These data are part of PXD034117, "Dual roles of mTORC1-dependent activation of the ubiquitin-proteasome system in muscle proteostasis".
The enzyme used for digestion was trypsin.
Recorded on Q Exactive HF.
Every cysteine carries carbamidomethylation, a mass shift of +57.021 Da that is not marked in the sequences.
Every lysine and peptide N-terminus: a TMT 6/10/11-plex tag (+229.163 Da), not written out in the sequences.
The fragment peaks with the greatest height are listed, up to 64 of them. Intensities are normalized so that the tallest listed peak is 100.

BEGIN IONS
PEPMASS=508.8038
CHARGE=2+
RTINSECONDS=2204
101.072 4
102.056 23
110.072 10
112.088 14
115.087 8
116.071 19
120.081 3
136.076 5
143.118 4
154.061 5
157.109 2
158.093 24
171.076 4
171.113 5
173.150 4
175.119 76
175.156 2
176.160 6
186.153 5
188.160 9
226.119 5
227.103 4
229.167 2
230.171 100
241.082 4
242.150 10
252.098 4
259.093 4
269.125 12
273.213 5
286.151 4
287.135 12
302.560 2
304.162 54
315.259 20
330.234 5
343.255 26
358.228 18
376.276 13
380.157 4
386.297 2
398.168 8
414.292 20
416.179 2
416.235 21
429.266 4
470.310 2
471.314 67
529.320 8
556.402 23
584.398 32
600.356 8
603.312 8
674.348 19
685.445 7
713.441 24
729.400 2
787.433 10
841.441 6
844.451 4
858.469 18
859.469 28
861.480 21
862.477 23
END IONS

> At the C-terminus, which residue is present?
R, that is, arginine.

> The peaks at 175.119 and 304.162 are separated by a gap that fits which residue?
A residue mass of 129.043, that of glutamate (E), matches the observed gap of 129.043.

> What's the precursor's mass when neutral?
In daltons, 1015.593, from (m/z − 1.00728) × 2.

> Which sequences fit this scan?
LAGIEER, probability 0.98

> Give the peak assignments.
230.17 is whole tag | 175.12 is y1 | 471.31 is b3 | 304.16 is y2 | 584.40 is b4 | 343.26 is b1 | 158.09 is y1-NH3 | 713.44 is b5 | 556.40 is a4 | 102.06 is imm. E | 315.26 is a1 | 414.29 is b2 | 674.35 is y6 | 112.09 is imm. R-NH3 | 287.14 is y2-NH3 | 242.15 is int(AGI) | 603.31 is y5 | 685.45 is a5 | 171.11 is int(GI) | 286.15 is y2-H2O | 241.08 is int(EE-H2O) | 259.09 is int(EE) | 143.12 is int(GI-CO) | 157.11 is y1-H2O | 416.18 is y3-NH3 | 386.30 is a2

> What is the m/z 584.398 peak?
m/z 584.398 corresponds to b4, i.e. the first 4 residues (LAGI), charge 1+.

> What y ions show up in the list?
y1, y2, y5 and y6.